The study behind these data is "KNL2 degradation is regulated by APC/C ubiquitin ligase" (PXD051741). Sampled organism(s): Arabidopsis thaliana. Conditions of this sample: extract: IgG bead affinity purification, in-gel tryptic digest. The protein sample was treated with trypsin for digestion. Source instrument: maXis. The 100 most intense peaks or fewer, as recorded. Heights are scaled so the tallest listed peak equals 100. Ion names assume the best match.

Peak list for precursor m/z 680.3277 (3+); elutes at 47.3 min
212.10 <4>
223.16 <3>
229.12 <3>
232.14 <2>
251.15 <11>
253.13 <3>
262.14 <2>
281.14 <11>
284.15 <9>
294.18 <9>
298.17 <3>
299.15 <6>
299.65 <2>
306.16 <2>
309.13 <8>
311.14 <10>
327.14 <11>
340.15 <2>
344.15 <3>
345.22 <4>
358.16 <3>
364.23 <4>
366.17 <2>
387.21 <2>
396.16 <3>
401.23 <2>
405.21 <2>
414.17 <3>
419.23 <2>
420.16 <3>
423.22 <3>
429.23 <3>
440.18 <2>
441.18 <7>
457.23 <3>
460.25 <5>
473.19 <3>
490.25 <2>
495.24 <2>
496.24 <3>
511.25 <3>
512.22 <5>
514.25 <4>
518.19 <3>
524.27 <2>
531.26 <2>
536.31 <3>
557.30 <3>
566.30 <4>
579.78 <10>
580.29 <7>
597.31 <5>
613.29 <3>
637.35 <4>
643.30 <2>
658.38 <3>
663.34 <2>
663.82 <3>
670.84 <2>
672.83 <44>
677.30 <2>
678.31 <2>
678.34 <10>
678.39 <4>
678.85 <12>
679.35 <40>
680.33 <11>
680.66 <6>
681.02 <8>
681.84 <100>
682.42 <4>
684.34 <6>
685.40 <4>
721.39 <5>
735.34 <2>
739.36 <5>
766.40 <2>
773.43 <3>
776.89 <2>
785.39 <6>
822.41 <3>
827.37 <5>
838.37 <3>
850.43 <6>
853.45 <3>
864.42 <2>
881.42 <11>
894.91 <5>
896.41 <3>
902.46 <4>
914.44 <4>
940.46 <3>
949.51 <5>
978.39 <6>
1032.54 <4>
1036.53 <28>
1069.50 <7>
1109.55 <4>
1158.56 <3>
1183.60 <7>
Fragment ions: y2 (232.14); y3 (345.22); y4 (460.25); y5 (597.31); y6 (684.34); y7 (785.39); y8 (914.44); y9^2+ (531.26); y10 (1158.56); y10^2+ (579.78); y14^2+ (838.37); y15^2+ (894.91); b2 (251.15); b3 (364.23); b4 (524.27); b5 (637.35); b6 (766.40); b7 (881.42); b11^2+ (678.31); y8-H2O (896.41); a2 (223.16); precursor^3+ (680.33); IED-H2O internal (340.15); IED internal (358.16); LIC(cam) internal (387.21); C(cam)IED internal (518.19); y10^2+ isotope (580.29); precursor^3+ isotope (680.66)
First choice: HLIC(cam)IEDPFETSHDLGR
Match confidence: very strong
Mods: carbamidomethylation on C4; Chemical formula: C88H135N25O29S; Calculated mass: 2037.9578 Da; Error: +1.7 ppm; Intensity explained: 21%; Bond coverage: 14 of 16; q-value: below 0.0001; Observed mass: 2037.961 Da